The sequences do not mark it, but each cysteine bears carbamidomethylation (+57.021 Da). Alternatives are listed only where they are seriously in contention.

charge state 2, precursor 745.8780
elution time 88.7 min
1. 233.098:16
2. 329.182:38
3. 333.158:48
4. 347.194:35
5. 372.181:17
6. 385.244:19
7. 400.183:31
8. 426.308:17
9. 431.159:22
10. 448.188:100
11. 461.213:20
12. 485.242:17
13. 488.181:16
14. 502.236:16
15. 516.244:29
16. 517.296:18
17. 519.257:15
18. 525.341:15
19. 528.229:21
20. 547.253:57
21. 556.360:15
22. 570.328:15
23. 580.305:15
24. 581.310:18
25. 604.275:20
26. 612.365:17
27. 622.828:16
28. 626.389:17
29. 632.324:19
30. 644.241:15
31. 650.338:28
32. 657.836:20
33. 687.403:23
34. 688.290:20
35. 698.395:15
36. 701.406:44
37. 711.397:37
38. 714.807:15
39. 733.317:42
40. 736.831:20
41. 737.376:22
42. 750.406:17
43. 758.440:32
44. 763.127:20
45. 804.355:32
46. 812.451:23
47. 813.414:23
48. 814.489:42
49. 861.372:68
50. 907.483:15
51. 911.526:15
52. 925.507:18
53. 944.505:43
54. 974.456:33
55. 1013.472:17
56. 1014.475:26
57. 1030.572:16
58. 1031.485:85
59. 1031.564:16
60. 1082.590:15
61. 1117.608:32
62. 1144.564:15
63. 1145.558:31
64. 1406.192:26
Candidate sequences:
1) NAFDVGEAGLGLLTN (confidence 50%)
2) NAFDVGEAGIGLLTN (confidence 50%)
Precursor neutral mass: 1489.741 Da
Assignments under the best match: y3-H2O 329.182, b3 333.158, y3 347.194, int. GLLT 385.244, b4-NH3 431.159, b4 448.188, y5 517.296, a5 519.257, b5 547.253, b6 604.275, y6-H2O 612.365, y7 687.403, b7 733.317, precursor-NH3^2+ 737.376, y8 758.440, b8 804.355, b9 861.372, y10 944.505, b10 974.456, b11-H2O 1013.472, b11 1031.485, b12 1144.564

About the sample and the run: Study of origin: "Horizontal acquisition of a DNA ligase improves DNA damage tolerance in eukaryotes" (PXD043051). Sample source (organism): Adineta vaga. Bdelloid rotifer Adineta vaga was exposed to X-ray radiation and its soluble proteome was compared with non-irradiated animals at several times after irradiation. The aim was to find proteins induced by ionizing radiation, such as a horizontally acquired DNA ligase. Experimental condition: material: whole animal soluble protein extract. Enzymatic digestion was performed using trypsin. Spectra from timsTOF Pro.